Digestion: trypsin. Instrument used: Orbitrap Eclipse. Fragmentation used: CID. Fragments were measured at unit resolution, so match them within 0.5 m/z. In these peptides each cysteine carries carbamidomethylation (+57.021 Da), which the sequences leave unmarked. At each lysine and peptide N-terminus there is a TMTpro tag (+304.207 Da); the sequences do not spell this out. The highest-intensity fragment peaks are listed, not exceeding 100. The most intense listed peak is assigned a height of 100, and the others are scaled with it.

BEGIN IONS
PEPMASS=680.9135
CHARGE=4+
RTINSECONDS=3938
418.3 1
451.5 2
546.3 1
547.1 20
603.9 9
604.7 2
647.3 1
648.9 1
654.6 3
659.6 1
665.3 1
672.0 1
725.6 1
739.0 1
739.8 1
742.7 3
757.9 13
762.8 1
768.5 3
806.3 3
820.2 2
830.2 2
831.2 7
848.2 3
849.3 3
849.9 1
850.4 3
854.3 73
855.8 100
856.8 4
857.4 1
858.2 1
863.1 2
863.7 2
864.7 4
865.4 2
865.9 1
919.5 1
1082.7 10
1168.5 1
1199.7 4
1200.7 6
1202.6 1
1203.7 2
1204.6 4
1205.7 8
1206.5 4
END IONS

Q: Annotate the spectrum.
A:
- 451.5: y1 +K
- 603.9: y5(2+)
- 820.2: y6(2+) +K
- 547.1: y6(3+)
- 1082.7: b6
- 757.9: b7(2+) +K
- 806.3: b8(2+) +P
- 854.3: b9-18(2+)

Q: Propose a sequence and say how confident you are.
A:
  LQTCCDKPLLKK (99%)

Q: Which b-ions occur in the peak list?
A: b6, b7 and b8.

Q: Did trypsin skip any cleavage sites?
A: 1, C-terminal to K11.